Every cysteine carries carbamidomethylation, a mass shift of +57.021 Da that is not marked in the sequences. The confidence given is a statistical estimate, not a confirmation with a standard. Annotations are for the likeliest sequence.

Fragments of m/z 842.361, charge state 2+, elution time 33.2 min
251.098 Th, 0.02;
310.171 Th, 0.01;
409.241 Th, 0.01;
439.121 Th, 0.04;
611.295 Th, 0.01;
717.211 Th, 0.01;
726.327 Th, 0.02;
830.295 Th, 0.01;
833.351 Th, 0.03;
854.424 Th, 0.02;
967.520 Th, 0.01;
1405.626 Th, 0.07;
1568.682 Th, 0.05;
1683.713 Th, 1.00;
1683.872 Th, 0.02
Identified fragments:
310.171,y2 +YK
409.241,y3 +V
611.295,y5 +SD
726.327,y6 +D
854.424,y7 +K
967.520,y8 +L
1405.626,y11 +CYD
1568.682,y12 +Y
439.121,b3 +DYC
717.211,b5 +YD
830.295,b6 +L
251.098,a2
833.351,parent-H2O^2
1683.713,parent
Interpretation: DYCYDLKDSDVYK [99%]
Theoretical neutral mass: 1682.7134 Da; Bonds covered: 9 of 12; Observed mass: 1682.707 Da; Residues whose order the peaks leave open: Y4-D5, S9-D10, Y12-K13

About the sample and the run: Proteolysis: trypsin.